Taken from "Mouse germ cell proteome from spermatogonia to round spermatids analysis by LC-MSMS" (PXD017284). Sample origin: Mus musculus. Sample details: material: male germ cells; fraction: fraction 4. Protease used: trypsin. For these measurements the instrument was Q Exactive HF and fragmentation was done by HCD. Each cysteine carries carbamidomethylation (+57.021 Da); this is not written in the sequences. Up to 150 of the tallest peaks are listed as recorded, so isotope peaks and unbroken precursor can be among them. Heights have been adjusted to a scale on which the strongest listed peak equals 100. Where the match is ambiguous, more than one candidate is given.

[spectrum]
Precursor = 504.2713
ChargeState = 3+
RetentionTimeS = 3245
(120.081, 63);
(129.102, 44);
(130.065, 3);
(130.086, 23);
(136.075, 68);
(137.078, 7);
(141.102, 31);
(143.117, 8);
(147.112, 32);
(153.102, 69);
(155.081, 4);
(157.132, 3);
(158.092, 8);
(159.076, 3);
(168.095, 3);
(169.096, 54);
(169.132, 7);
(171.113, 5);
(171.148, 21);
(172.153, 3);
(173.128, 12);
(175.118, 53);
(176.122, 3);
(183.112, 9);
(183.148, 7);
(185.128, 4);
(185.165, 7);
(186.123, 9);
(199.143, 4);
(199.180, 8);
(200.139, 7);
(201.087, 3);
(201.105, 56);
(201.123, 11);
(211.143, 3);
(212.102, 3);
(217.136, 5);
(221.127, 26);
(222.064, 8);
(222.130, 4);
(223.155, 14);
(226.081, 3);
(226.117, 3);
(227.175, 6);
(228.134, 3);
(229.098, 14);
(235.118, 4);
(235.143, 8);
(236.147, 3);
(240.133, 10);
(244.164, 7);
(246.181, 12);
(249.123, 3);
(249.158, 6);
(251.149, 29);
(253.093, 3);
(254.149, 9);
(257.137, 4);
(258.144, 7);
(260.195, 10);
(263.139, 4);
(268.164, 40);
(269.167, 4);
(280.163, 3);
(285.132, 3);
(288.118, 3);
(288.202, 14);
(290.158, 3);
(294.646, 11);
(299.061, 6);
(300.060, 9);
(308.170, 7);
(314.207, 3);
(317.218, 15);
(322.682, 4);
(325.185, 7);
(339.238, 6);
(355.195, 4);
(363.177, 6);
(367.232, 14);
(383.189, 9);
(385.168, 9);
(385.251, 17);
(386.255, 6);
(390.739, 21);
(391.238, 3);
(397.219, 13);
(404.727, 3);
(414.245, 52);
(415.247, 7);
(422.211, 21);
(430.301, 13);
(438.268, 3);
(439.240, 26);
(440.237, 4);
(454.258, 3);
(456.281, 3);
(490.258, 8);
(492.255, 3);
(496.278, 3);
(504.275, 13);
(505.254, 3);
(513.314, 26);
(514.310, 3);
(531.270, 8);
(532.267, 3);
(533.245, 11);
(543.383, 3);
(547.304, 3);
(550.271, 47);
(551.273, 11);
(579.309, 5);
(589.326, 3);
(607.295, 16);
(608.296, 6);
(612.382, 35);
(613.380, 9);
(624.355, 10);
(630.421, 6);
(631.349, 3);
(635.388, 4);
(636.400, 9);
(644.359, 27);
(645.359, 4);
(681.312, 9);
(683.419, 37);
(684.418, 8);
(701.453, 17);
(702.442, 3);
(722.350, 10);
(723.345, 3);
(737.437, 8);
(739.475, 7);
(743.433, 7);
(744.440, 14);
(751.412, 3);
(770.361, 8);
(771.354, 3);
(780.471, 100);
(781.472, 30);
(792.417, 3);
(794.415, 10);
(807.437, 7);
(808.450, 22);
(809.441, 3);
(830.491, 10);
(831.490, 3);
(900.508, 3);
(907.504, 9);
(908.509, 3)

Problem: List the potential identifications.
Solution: HLGNQMEASLLAVK
Est. probability: 0.99

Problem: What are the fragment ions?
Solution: 147.112 [y1], 246.181 [y2], 317.218 [y3], 430.301 [y4], 543.383 [y5], 630.421 [y6], 701.453 [y7], 830.491 [y8], 251.149 [b2], 308.170 [b3], 422.211 [b4], 550.271 [b5], 681.312 [b6], 129.102 [y1-H2O], 130.086 [y1-NH3], 290.158 [b3-H2O], 532.267 [b5-H2O], 533.245 [b5-NH3], 223.155 [a2], 504.275 [precursor^3], 551.273 [b5 13C], 831.490 [y8 13C]

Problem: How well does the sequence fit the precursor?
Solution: Theoretical m/z = 504.2731, thus error = -3.5 ppm.

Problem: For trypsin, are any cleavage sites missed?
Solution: No missed sites.

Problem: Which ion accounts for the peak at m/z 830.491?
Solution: The identity of the m/z 830.491 peak is y8: the last 8 residues (EASLLAVK), charge 1+.